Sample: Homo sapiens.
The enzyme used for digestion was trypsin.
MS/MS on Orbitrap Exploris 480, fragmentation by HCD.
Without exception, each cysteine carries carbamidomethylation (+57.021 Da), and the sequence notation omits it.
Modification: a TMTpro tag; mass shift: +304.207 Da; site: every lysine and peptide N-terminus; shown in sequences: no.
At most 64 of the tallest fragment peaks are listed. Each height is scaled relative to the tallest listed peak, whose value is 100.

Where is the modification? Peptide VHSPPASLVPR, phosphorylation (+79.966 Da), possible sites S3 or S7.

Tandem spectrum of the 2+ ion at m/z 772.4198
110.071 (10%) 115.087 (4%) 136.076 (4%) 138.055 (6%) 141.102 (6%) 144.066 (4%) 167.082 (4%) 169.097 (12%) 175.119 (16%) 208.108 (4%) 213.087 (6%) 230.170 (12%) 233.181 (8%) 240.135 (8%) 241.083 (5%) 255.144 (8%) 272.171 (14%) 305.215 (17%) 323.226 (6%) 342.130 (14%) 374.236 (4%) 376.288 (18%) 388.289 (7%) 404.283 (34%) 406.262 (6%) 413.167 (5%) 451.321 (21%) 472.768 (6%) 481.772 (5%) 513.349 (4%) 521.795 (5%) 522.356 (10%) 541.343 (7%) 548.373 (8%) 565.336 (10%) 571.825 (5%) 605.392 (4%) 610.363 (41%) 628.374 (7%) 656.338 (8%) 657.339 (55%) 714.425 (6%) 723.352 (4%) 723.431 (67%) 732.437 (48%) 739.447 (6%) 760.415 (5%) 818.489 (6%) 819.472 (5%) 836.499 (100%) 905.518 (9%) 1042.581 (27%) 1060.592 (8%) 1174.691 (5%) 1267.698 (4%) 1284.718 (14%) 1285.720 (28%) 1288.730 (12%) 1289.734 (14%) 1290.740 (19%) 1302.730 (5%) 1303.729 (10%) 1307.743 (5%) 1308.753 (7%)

The site turns out to be S3: VHS(ph)PPASLVPR. Putting the modification on S3 matches y7 at 739.447 and y8 at 836.499; putting it on S7 does not.

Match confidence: firm
Labelled peaks:
836.499 → y8
723.431 → parent-H3PO4^2
610.363 → b3-H3PO4
404.283 → b1
1042.581 → y10-H3PO4
376.288 → a1
305.215 → intact tag
175.119 → y1
272.171 → y2
169.097 → internal-PA
110.071 → imm(H)
565.336 → internal-PPASLV
905.518 → y9-H3PO4
255.144 → y2-NH3
541.343 → b2
818.489 → y8-H2O
141.102 → internal-PA-CO
739.447 → y7
481.772 → b7-H3PO4^2
819.472 → y8-NH3
1174.691 → b9-H3PO4
521.795 → y10-H3PO4^2
513.349 → a2